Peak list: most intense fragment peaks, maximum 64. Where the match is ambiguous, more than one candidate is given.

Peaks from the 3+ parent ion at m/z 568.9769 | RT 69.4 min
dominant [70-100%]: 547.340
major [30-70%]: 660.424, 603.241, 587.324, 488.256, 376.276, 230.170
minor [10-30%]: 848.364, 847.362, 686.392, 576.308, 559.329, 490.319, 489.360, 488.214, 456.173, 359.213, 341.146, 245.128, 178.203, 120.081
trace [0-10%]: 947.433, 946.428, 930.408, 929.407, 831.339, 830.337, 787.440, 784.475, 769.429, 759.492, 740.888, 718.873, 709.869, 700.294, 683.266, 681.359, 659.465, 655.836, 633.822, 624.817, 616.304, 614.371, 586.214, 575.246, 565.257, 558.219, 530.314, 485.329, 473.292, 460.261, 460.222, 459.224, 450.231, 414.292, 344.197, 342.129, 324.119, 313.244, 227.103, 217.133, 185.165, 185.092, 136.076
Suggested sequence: DPENFPFVVLGNK[TMT6plex]
Probability correct: 99%
Elemental formula: C77[13C]4H122N17[15N]O22 | Calculated monoisotopic mass: 1703.9086 Da | Mass error: +0.2 ppm | Intensity explained: 57% | Bond coverage: 10 of 12 | Source protein: Ras-related protein Rab-7a (Rab7a, P51150) | Location: 114-126 | Order not fixed by the main ion series: D1-E3
Assigned peaks: 376.276 -> y1; 490.319 -> y2; 547.340 -> y3; 660.424 -> y4; 759.492 -> y5; 342.129 -> b3; 456.173 -> b4; 603.241 -> b5; 700.294 -> b6; 847.362 -> b7; 946.428 -> b8; 473.292 -> y2-NH3; 530.314 -> y3-NH3; 324.119 -> b3-H2O; 586.214 -> b5-NH3; 683.266 -> b6-NH3; 830.337 -> b7-NH3; 929.407 -> b8-NH3; 185.092 -> a2; 575.246 -> a5; 217.133 -> int FP-CO; 227.103 -> int PE; 245.128 -> int FP; 341.146 -> int PEN; 344.197 -> int PFV; 488.214 -> int PENF; 120.081 -> imm. F; 230.170 -> cleaved tag

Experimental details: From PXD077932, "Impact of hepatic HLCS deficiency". Sample organism: Mus musculus. Sample conditions: run type: fraction series; material: liver; genotype: Hlcs floxed; time: 24 h fasted; tmt mix: eGFP-injected control and iCre-injected Hlcs liver knockout; fraction: 4. The protein sample was treated with trypsin for digestion. The measurements used Orbitrap Fusion Lumos as the mass spectrometer and HCD for fragmentation.